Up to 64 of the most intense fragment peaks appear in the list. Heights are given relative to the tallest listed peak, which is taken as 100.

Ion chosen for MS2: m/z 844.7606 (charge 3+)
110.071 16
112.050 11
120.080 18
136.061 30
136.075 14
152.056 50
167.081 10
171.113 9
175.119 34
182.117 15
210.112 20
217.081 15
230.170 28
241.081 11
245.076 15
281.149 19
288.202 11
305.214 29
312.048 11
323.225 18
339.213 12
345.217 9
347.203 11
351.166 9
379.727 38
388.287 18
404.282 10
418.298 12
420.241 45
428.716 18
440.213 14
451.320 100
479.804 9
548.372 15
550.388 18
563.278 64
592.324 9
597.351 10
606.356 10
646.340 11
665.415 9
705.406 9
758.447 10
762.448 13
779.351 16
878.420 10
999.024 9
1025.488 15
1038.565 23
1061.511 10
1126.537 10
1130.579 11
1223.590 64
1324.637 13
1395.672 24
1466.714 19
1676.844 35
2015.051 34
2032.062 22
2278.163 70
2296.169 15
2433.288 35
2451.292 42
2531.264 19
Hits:
#1 [+304.2071]-DLRS[+79.9663]PLAATPTFVTDSETAR, high
Modified residues: a TMTpro tag on the N-terminus and phosphorylation on S4
Chemical formula: C100[13C]7H176N27[15N]2O39P
Precursor mass error: +0.2 ppm
Cleavages seen: 14 of 19
Taxon: Mus musculus
Order taken from the database: L2-R3, P5-L6, T14-D15, S16-E17, T18-A19
Peak identities:
y11: 1223.590
y5: 563.278
b1: 420.241
b4-H3PO4 2+: 379.727
y16: 1676.844
y1: 175.119
y19-H3PO4: 2015.051
cleaved tag: 305.214
y13: 1395.672
y14: 1466.714
b4 2+: 428.716
imm F: 120.080
y7: 779.351
y9: 1025.488
y12: 1324.637
y3: 347.203
b9-H2O 2+: 646.340
y8: 878.420
b9-H3PO4 2+: 606.356
y10: 1126.537
b4-H3PO4: 758.447
b3 2+: 345.217
b11-H3PO4 2+: 705.406

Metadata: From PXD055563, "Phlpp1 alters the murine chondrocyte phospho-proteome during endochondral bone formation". Organism(s): Mus musculus. Experimental condition: material: chondrocytes; extract: phosphopeptide enriched (Fe-NTA); fraction: 07. Cleaved with trypsin. The instrument was Orbitrap Fusion Lumos.